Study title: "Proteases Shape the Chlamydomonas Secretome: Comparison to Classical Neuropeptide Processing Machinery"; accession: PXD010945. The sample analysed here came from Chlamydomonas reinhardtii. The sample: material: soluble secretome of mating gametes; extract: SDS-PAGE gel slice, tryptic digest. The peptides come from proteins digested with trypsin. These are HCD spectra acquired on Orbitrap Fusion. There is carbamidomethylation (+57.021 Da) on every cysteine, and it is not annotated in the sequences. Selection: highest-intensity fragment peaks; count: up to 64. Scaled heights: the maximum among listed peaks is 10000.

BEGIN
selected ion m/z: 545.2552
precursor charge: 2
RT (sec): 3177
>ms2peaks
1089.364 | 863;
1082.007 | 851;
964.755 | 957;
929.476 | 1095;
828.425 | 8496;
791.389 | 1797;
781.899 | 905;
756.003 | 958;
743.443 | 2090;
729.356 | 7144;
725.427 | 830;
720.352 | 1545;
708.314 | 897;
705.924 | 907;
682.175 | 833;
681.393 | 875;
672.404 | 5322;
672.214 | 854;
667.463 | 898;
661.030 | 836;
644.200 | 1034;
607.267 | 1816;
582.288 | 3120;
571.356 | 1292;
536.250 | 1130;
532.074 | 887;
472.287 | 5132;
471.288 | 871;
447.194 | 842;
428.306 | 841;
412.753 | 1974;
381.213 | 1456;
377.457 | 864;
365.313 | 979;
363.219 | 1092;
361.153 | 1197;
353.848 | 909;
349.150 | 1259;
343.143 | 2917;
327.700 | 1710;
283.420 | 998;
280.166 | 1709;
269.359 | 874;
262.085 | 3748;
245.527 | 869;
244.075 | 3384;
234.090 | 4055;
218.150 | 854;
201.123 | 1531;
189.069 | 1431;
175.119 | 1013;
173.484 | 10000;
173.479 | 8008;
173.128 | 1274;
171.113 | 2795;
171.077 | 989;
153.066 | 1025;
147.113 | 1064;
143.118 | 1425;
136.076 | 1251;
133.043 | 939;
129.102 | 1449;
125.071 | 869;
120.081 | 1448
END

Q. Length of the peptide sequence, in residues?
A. It has 9 residues.

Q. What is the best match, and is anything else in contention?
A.
1. CTVFSNYAK | very strong

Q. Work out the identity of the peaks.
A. 147.113 is y1 | 218.150 is y2 | 381.213 is y3 | 582.288 is y5 | 729.356 is y6 | 828.425 is y7 | 929.476 is y8 | 262.085 is b2 | 361.153 is b3 | 129.102 is y1-18 | 201.123 is y2-17 | 244.075 is b2-18 | 343.143 is b3-18 | 133.043 is a1 | 234.090 is a2 | 536.250 is p-18(2+) | 349.150 is int(FSN) | 120.081 is immonium F | 136.076 is immonium Y

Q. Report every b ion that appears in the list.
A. b2 and b3.

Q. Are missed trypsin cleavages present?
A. None.

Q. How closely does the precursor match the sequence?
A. The expected m/z is 545.2553, making the error -0.2 ppm.